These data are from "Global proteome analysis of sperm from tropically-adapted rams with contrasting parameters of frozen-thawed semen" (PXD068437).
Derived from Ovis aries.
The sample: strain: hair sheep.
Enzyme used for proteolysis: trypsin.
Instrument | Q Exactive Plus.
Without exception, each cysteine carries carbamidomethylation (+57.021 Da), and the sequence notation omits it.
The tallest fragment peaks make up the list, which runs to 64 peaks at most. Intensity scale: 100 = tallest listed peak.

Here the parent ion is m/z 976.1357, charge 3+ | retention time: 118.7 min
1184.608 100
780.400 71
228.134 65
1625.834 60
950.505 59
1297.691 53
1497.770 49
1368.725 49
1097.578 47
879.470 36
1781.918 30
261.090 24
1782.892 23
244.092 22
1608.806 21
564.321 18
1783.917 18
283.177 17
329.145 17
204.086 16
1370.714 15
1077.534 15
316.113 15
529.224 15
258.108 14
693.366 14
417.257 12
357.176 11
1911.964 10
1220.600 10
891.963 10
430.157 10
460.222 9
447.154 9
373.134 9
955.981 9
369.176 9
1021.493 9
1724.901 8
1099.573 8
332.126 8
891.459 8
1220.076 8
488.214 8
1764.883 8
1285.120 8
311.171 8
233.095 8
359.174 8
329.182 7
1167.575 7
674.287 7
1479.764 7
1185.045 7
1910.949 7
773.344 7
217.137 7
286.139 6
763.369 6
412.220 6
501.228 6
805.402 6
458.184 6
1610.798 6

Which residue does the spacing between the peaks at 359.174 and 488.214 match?
Here the gap is 129.040, a match for glutamate (E) with its residue mass of 129.043.

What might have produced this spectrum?
* GGLMEADVNEEGVQEALSFAVSEFNKR, 99%

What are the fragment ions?
228.134: b3, 233.095: int. ME-CO, 244.092: int. NE, 258.108: int. QE, 261.090: int. ME, 286.139: int. ADV, 316.113: int. EAD, 329.145: int. DVN, 332.126: int. MEA, 357.176: int. VQE, 359.174: b4, 373.134: int. NEE, 417.257: y3, 430.157: int. NEEG, 447.154: int. MEAD, 460.222: a5, 488.214: b5, 564.321: y4, 674.287: b7, 693.366: y5, 763.369: y6-NH3, 773.344: b8, 780.400: y6, 879.470: y7, 891.459: y16²⁺, 891.963: y16²⁺ isotope, 950.505: y8, 955.981: y17²⁺, 1077.534: y19²⁺, 1097.578: y9, 1167.575: y10-NH3, 1184.608: y10, 1220.076: y22²⁺, 1297.691: y11, 1368.725: y12, 1479.764: y13-H2O, 1497.770: y13, 1608.806: y14-NH3, 1625.834: y14, 1724.901: y15, 1764.883: y16-NH3, 1781.918: y16, 1910.949: y17, 1911.964: y17 isotope

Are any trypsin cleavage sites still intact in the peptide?
n = 1; after K26.

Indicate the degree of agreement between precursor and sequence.
The deviation from the calculated m/z of 976.1344 is +1.3 ppm.

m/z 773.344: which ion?
mz=773.344; ion=b8; description=the first 8 residues (GGLMEADV), charge 1+

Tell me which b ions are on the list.
b3, b4, b5, b7 and b8.